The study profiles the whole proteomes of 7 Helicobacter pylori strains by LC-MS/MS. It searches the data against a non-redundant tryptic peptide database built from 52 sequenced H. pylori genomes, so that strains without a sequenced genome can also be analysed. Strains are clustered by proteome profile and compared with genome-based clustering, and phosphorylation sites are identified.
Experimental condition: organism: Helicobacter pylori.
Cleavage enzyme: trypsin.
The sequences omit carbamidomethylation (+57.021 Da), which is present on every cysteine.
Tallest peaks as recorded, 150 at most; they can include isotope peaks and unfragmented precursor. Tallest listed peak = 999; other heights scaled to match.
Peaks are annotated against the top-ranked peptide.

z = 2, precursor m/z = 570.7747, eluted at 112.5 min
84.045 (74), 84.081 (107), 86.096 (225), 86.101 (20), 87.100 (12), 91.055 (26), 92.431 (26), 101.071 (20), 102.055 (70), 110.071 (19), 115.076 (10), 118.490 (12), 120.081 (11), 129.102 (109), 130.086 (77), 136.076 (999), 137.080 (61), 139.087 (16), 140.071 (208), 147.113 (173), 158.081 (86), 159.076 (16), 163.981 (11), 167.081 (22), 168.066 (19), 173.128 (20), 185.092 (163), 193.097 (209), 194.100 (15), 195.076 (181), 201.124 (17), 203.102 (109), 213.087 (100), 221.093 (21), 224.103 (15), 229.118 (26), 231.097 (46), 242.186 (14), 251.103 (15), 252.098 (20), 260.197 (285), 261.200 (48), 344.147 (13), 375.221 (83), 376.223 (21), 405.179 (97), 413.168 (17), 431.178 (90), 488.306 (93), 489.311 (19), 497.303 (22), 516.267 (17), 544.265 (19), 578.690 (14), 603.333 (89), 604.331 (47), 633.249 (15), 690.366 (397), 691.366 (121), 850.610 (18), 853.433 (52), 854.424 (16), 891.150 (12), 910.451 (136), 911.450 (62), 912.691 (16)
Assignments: 147.113 y1+ +K, 260.197 y2+ +L, 375.221 y3+ +D, 488.306 y4+ +L, 603.333 y5+ +D, 690.366 y6+ +S, 853.433 y7+ +Y, 910.451 y8+ +G, 231.097 b2+ +ET, 129.102 y1-H2O+, 130.086 y1-NH3+, 242.186 y2-H2O+, 213.087 b2-H2O+, 102.055 a1+, 203.102 a2+, 159.076 TG internal, 193.097 GY-CO internal, 201.124 DL-CO internal, 221.093 GY internal, 229.118 DL internal, 251.103 YS internal, 344.147 DLD internal, 431.178 SDLD internal, 84.045 imm. E-H2O, 84.081 imm. K-NH3, 86.096 imm. L/I, 136.076 imm. Y, 87.100 imm. L/I isotope, 137.080 imm. Y isotope, 194.100 GY-CO internal isotope, 261.200 y2+ isotope, 376.223 y3+ isotope, 489.311 y4+ isotope, 691.366 y6+ isotope, 911.450 y8+ isotope
Candidate: ETGYSDLDLK (very strong, 99%)
Modified residues: none
Formula: C49H77N11O20
Error: +0.2 ppm
Bonds covered: 8 of 9
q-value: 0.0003
Taxon: Helicobacter pylori
Order not fixed by the main ion series: E1-T2